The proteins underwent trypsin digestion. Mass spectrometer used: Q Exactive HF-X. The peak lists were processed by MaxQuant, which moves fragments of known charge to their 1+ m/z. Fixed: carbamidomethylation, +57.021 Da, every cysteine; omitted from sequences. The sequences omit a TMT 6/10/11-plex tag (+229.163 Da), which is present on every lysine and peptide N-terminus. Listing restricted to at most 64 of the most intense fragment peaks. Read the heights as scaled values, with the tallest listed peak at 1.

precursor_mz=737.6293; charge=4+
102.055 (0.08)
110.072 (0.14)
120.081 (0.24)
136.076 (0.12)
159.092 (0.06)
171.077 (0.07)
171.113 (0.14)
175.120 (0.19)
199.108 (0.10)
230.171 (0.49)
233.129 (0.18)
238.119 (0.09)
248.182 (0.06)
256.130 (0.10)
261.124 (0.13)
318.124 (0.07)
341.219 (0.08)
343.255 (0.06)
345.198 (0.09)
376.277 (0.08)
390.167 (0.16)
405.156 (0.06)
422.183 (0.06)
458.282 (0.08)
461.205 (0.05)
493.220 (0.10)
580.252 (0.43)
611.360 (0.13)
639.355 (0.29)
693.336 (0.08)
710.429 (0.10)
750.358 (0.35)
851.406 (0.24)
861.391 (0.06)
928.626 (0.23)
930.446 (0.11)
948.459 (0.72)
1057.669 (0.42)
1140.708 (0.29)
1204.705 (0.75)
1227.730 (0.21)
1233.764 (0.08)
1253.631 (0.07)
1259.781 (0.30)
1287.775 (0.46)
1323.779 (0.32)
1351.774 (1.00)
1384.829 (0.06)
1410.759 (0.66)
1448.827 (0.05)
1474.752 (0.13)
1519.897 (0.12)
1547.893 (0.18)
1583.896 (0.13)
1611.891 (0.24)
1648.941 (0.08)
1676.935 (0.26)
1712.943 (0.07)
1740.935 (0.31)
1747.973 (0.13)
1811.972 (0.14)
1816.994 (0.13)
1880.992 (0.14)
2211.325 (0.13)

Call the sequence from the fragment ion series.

The precursor is at m/z 737.6293, its charge is 4+, and its neutral mass is 2946.488 Da.

y ladder from the C-terminus, baseline water + proton = 19.018:
y1 175.120: +156.102 = R
y3 422.183: +247.063 = maybe C(+57.02) + S; order not shown
y4 493.220: +71.037 = A
y5 580.252: +87.032 = S
y6 693.336: +113.084 = L/I
y7 750.358: +57.022 = G
y8 851.406: +101.048 = T
y9 948.459: +97.053 = P
Intact peptide (MH+) less the final y ion: 1999.04 = a gap that this step does not resolve

b ions: N-terminus first, starting mass one proton (1.007):
b1 345.198: +344.191 = D with the terminal +229.16
b2 458.282: +113.084 = L/I
b4 928.626: +470.344 = maybe K(+229.16) + L/I; order not shown
b5 1057.669: +129.043 = E
b6 1204.705: +147.036 = M(+15.99)
b7 1351.774: +147.069 = F
b8 1448.827: +97.053 = P
b9 1611.891: +163.064 = Y
b10 1740.935: +129.044 = E
b11 1811.972: +71.037 = A

Between the cleavages of b 1811.972 and y 948.459, by the precursor mass: 188.07 = maybe G + M, or S + T; order not shown

These steps get as far as DL[470.344 Da]EM[Oxidation]FPYEA[188.07 Da]PTGLSA[247.063 Da]R, leaving the gaps open. Read L as L or I.

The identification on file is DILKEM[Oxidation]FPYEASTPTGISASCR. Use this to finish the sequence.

470.344: LK[TMT6plex], 470.342 by calculation
188.07: ST, 188.080 by calculation
247.063: SC[Carbamidomethyl], 247.063 by calculation
Calculated mass 2946.487 Da; observed 2946.488 Da.

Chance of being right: 99%
Matched peaks:
m/z 102.055: E immonium
m/z 120.081: F immonium
m/z 136.076: Y immonium
m/z 171.113: internal-GI
m/z 175.120: y1
m/z 199.108: internal-TP
m/z 230.171: whole tag
m/z 233.129: internal-PY-CO
m/z 238.119: internal-PTG-H2O
m/z 256.130: internal-PTG
m/z 261.124: internal-PY
m/z 318.124: y2-NH3
m/z 345.198: b1
m/z 390.167: internal-PYE
m/z 405.156: y3-NH3
m/z 422.183: y3
m/z 458.282: b2
m/z 461.205: internal-PYEA
m/z 493.220: y4
m/z 580.252: y5
m/z 693.336: y6
m/z 750.358: y7
m/z 851.406: y8
m/z 928.626: b4
m/z 930.446: y9-H2O
m/z 948.459: y9
m/z 1057.669: b5
m/z 1140.708: b6-CH4SO
m/z 1204.705: b6
m/z 1287.775: b7-CH4SO
m/z 1323.779: a7
m/z 1351.774: b7
m/z 1384.829: b8-CH4SO
m/z 1448.827: b8
m/z 1547.893: b9-CH4SO
m/z 1583.896: a9
m/z 1611.891: b9
m/z 1676.935: b10-CH4SO
m/z 1712.943: a10
m/z 1740.935: b10
m/z 1747.973: b11-CH4SO
m/z 1811.972: b11
m/z 1880.992: b12-H2O